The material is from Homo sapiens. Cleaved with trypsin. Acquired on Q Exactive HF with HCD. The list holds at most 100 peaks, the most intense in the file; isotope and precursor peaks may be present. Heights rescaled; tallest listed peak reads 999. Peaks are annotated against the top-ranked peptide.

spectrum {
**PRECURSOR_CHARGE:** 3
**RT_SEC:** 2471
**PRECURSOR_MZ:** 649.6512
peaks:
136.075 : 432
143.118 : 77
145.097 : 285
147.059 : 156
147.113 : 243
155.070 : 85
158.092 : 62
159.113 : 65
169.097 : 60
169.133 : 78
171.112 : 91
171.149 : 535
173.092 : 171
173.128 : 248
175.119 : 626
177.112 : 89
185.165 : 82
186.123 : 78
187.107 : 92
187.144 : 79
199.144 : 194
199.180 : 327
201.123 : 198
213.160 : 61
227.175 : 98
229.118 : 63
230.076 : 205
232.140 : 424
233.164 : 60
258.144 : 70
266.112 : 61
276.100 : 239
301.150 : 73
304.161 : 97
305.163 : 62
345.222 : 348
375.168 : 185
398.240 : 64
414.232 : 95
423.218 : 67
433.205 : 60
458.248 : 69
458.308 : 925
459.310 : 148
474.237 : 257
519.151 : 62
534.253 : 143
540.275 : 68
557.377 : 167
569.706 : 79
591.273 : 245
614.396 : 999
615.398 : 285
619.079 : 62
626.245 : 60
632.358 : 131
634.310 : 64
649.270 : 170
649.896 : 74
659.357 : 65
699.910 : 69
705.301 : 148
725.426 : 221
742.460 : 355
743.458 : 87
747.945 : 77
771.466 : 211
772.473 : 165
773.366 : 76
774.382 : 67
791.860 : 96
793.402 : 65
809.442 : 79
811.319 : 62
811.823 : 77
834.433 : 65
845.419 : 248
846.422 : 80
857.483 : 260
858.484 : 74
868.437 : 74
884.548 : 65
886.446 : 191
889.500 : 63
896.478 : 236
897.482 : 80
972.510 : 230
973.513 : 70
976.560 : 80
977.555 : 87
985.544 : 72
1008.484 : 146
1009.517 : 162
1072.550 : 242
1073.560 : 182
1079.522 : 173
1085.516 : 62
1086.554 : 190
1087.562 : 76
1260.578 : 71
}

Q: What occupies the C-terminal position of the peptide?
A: Arginine [R].

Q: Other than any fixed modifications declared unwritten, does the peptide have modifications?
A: Yes, it carries propionamide on C8.

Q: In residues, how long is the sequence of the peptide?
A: It has 18 residues.

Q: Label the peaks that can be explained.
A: y6 at 614.396, y4 at 458.308, y1 at 175.119, a2 at 171.149, y2 at 232.140, y7 at 742.460, y3 at 345.222, y6 13C at 615.398, y8 at 857.483, b5 at 474.237, int SGM at 276.100, y9 at 972.510, y7-NH3 at 725.426, b2 at 199.144, y10 at 1086.554, int VSGM at 375.168, y5 at 557.377, y4 13C at 459.310, y7 13C at 743.458, y10 13C at 1087.562, y8 13C at 858.484, y9 13C at 973.513, int QGVL at 398.240, y1-NH3 at 158.092, int C[Propionamide]NDD at 519.151

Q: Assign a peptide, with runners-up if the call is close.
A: VVSGMVNC[Propionamide]NDDQGVLLGR, confident

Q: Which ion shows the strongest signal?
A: Assignment for m/z 614.396: y6, i.e. the last 6 residues (GVLLGR), charge 1+.

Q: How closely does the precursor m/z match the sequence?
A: Calculated m/z: 649.6523; error: -1.6 ppm.

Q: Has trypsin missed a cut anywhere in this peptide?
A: No, none.